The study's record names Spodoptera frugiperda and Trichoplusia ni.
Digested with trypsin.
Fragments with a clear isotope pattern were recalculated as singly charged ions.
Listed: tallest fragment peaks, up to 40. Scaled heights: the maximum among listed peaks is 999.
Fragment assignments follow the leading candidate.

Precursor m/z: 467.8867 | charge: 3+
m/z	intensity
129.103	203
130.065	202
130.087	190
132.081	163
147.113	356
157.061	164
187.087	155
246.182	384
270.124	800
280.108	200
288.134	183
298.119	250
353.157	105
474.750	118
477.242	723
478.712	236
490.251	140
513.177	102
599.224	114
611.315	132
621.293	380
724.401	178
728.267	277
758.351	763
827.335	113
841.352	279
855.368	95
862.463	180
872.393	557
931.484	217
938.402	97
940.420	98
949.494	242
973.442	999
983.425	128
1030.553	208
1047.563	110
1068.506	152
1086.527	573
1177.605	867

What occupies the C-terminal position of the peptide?
K, that is, lysine.

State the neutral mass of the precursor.
1400.638 Da, where the mass equals 3 times (m/z − 1.00728).

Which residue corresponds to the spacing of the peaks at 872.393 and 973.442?
Subtraction gives 101.049, which matches the residue mass of threonine (T) (101.048).

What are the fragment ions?
y1 +K (147.11) | y2 +V (246.18) | y4 +DE (490.25) | y5 +M (621.29) | y6 +H (758.35) | y7 +N (872.39) | y8 +T (973.44) | y9 +L (1086.53) | y1-H2O (129.10) | y1-NH3 (130.09) | y7-NH3 (855.37) | y8-NH3++ (478.71) | y9-H2O (1068.51) | b2-H2O (298.12) | a2 (288.13) | internal TNH (353.16) | internal HMDE (513.18)

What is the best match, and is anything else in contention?
EWLTNHMDEVK (99%)

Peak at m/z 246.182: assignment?
The ion observed at m/z 246.182 is y2. It represents the last 2 residues (VK), charge 1+.

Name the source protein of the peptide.
DNA topoisomerase 2 (LOC113498195, A0A7E5W079, Trichoplusia ni), residues 667 to 677.

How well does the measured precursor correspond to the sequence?
Theoretical m/z 467.8871; mass error -0.8 ppm.